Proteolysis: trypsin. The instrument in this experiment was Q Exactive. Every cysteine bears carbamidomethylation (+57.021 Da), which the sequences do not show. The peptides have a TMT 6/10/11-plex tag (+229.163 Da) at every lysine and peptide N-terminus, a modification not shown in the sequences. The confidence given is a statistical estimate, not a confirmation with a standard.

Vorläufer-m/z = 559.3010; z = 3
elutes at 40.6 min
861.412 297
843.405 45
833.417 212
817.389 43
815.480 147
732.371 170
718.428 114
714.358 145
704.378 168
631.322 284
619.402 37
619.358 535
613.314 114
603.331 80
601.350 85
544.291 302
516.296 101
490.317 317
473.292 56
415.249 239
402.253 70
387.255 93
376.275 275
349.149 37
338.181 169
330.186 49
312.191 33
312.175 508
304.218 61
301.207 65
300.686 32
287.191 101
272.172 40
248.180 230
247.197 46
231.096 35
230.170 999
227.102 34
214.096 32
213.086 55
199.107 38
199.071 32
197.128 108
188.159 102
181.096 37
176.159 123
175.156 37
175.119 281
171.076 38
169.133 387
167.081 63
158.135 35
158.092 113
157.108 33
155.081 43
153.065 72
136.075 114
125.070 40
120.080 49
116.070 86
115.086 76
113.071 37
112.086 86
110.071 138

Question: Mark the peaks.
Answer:
376.275	y1 +K
490.317	y2 +N
619.358	y3 +E
718.428	y4 +V
815.480	y5 +P
287.191	b1 +G
415.249	b2 +Q
544.291	b3 +E
631.322	b4 +S
732.371	b5 +T
861.412	b6 +E
473.292	y2-NH3
601.350	y3-H2O
613.314	b4-H2O
714.358	b5-H2O
843.405	b6-H2O
387.255	a2
516.296	a3
603.331	a4
704.378	a5
833.417	a6
230.170	tag ion

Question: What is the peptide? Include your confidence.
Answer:
- GQESTEPVENK, 0.99

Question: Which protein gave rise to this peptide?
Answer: Protein CASC3 (CASC3, O15234), residues 151 to 161.